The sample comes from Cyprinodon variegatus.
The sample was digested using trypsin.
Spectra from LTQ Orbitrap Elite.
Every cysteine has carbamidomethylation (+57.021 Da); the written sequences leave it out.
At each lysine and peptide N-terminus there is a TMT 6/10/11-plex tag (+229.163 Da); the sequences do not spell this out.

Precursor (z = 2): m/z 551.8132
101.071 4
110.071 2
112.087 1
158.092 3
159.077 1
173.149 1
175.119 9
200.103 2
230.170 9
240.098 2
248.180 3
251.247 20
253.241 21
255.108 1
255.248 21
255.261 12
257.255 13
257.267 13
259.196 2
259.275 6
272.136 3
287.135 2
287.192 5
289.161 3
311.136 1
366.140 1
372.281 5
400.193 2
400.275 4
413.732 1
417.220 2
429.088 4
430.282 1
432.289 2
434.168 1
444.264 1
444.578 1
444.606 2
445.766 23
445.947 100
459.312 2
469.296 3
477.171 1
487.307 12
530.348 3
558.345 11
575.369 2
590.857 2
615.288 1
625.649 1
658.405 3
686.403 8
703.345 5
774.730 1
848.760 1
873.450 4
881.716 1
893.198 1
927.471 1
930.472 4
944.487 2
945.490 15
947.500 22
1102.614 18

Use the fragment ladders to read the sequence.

For precursor m/z 551.8132 and charge 2+: neutral mass 1101.612 Da.

Beginning at water plus a proton (19.018), read the y ions from the C-terminus:
y1 175.119: +156.101 = R
y2 289.161: +114.042 = N
y3 417.220: +128.059 = Q
y ion 703.345: +286.125 = residues left unassigned
From the last y ion up to MH+: 399.27 = a gap that fits A + V, or G + L/I, after taking off the terminal +229.16 (order open)

b series read N-terminus first; origin at a proton (1.007):
b1 287.192: +286.185 = G with the terminal +229.16
b2 400.275: +113.083 = L/I
b3 487.307: +87.032 = S
b4 558.345: +71.038 = A
b5 686.403: +128.058 = Q
Step from the final b ion to the whole peptide (MH+ - H2O): 398.21 = residues left unassigned

We match the spectrum to GISAQQNR, calculated mass 1101.609 Da. The ladders do not distinguish L from I.

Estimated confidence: near certain
Assigned peaks:
y1	175.119
y2	289.161
y3	417.220
y6	703.345
b1	287.192
b2	400.275
b3	487.307
b4	558.345
b5	686.403
y1-NH3	158.092
y2-NH3	272.136
y3-NH3	400.193
b3-H2O	469.296
a1	259.196
a2	372.281
a3	459.312
a4	530.348
a5	658.405
precursor	1102.614
immonium Q	101.071
immonium R-NH3	112.087
tag ion	230.170